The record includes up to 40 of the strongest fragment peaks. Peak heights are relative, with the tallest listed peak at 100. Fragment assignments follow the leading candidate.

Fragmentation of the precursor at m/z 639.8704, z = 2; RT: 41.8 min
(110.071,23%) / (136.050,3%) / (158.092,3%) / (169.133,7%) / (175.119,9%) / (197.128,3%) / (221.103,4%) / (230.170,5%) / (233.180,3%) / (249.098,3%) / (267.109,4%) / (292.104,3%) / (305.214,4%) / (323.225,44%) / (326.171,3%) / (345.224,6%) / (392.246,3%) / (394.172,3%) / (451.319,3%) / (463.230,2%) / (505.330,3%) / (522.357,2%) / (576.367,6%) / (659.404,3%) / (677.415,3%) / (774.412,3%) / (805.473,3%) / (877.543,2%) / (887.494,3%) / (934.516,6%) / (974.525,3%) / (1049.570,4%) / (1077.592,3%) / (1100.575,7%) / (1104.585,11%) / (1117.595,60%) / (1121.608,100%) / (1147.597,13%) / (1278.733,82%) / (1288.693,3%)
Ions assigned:
158.092: y1-NH3
175.119: y1
305.214: intact tag
345.224: y3
392.246: b1
505.330: b2
576.367: b3
659.404: b4-H2O
677.415: b4
774.412: y7
805.473: b5
887.494: y8
934.516: b6
1278.733: prec
Peptide call: (+304.21)-SLATQELGR
Posterior probability: 0.90
Calculated mass: 1277.7264 Da | Explained intensity: 30% | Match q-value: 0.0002 | Protein match: Plexin C1 (Plxnc1, A0A8I5ZKT8) | Position in protein: 399-407 | Order not fixed by the main ion series: L7-G8

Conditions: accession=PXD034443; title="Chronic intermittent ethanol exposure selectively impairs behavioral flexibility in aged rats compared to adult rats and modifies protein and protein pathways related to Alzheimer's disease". Material from Rattus norvegicus was analysed. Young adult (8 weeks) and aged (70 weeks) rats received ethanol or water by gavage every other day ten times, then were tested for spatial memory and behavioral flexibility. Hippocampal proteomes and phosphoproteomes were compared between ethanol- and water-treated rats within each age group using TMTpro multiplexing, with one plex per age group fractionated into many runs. The sample: material: hippocampus; time: aged (70 weeks old at start); tmt mix: ethanol gavage and water gavage rats; fraction: 23. Proteins were cut into peptides with trypsin. Run on Q Exactive HF.